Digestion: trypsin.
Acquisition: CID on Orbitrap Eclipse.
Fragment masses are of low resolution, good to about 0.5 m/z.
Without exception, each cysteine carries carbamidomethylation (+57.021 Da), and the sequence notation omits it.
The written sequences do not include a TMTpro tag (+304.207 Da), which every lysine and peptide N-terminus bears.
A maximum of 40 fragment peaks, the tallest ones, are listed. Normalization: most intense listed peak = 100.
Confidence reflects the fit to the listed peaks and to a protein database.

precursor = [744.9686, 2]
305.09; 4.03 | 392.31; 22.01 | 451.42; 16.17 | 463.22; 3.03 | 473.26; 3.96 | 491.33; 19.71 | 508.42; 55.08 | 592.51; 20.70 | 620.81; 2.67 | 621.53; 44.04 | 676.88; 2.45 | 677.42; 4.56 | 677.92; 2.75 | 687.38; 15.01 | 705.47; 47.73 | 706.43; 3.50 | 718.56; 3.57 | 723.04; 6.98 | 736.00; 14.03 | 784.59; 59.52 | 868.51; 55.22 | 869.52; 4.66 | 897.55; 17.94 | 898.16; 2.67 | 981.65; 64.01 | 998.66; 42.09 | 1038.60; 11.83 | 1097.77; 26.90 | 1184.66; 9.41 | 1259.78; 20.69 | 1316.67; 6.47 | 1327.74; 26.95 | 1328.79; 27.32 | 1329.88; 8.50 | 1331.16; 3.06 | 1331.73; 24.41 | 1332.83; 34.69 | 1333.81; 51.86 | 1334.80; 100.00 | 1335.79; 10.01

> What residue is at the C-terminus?
K (lysine).

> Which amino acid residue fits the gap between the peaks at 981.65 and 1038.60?
gap=56.95; residue=glycine (G); residue mass=57.02

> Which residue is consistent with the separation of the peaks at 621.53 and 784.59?
A gap of 163.06 fits tyrosine (Y), residue mass 163.06.

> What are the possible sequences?
SVTIYLGK
Probability correct: 99%
Alternatives: none found

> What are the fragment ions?
392.31 b1; 451.42 y1; 473.26 b2-H2O; 491.33 b2; 508.42 y2; 592.51 b3; 621.53 y3; 677.42 a4; 687.38 b4-H2O; 705.47 b4; 706.43 b4 13C; 736.00 precursor-H2O²⁺; 784.59 y4; 868.51 b5; 869.52 b5 13C; 897.55 y5; 981.65 b6; 998.66 y6; 1038.60 b7; 1097.77 y7

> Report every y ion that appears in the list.
y1, y2, y3, y4, y5, y6 and y7.

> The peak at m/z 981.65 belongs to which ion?
The peak at m/z 981.65 is assigned to b6, which represents the first 6 residues (SVTIYL), charge 1+.

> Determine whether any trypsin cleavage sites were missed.
Missed sites: 0.